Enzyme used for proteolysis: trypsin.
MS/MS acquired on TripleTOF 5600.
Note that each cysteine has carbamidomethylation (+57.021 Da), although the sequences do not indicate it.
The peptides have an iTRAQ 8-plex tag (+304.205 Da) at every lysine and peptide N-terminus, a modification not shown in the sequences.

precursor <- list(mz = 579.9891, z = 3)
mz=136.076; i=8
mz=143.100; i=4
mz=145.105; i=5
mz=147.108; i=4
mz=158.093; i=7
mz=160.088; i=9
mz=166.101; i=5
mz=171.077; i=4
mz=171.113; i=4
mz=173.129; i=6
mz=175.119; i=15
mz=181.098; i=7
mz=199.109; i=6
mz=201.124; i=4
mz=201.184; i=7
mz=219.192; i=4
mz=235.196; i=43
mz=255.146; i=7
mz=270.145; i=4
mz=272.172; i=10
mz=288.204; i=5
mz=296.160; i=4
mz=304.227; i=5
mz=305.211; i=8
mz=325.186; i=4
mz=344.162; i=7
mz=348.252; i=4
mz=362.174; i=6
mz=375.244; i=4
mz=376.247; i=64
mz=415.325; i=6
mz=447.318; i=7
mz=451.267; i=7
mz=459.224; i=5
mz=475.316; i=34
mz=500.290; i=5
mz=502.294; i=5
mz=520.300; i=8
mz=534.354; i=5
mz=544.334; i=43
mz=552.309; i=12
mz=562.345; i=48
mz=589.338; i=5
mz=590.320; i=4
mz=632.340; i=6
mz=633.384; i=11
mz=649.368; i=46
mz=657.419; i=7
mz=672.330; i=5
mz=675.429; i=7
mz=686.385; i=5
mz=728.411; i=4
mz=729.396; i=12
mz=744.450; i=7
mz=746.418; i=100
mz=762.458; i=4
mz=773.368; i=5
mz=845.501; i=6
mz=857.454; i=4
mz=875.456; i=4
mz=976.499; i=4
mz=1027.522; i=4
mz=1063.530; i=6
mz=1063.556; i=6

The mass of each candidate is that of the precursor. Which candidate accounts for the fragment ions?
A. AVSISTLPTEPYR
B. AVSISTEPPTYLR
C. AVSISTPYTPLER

Result: B, AVSISTEPPTYLR. In terms of matched b and y ions, the counts are 10 for A, 16 for B and 10 for C.

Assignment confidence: 99%
Matched peaks:
y6 746.418
b1 376.247
b3 562.345
y5 649.368
b3-H2O 544.334
b2 475.316
y1 175.119
y4 552.309
y6-NH3 729.396
immonium Y 136.076
intact tag 305.211
b5-H2O 744.450
a2 447.318
y3 451.267
y1-NH3 158.093
b4-H2O 657.419
b4 675.429
SI-CO internal 173.129
b6-H2O 845.501
y9 1063.530
y11++ 632.340
PPTY internal 459.224
a3 534.354
y2 288.204
y7 875.456
b5 762.458
y8 976.499
y7-H2O 857.454
PPT internal 296.160
y5++ 325.186
a1 348.252
SI internal 201.124
y6-H2O 728.411